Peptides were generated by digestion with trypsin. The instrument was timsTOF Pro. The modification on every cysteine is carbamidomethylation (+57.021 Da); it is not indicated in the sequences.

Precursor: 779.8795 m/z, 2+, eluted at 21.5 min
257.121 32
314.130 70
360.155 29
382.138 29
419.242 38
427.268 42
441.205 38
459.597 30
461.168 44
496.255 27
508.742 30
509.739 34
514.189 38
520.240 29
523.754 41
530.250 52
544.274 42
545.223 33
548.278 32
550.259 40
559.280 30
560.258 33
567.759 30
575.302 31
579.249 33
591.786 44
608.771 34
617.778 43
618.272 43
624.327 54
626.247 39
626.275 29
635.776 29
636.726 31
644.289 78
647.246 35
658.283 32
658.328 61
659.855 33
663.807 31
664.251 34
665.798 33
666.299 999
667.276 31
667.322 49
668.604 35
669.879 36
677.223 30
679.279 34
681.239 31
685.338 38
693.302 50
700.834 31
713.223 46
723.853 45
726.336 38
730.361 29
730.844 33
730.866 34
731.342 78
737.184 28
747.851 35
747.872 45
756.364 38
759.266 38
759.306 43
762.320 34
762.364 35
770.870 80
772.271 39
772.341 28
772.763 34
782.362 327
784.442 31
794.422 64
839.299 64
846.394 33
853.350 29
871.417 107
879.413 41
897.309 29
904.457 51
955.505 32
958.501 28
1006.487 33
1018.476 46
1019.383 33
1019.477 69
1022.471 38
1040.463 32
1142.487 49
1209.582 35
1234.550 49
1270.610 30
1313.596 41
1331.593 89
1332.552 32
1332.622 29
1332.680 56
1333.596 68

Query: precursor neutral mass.
It is 1557.744 Da, since (m/z − 1.00728) × 2 gives that value.

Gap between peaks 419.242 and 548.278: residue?
The interval measures 129.036 and matches glutamate (E), residue mass 129.043.

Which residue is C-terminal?
Arginine [R].

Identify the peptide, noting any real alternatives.
VKPTDDFAHEMIR, secure, 99%

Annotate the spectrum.
y11++ = 666.299 | y11+ = 1331.593 | prec-H2O++ = 770.870 | int(PTD) = 314.130 | y5-H2O+ = 667.322 | y10+ = 1234.550 | y8+ = 1018.476 | y10++ = 617.778 | y11-H2O+ = 1313.596 | y5+ = 685.338 | y6+ = 756.364 | y3+ = 419.242 | y8++ = 509.739 | y10-H2O++ = 608.771 | y12++ M+1 = 730.866 | y4+ = 548.278 | y12++ = 730.361

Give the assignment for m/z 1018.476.
The identity of the m/z 1018.476 peak is y8+: the last 8 residues (DFAHEMIR), charge 1+.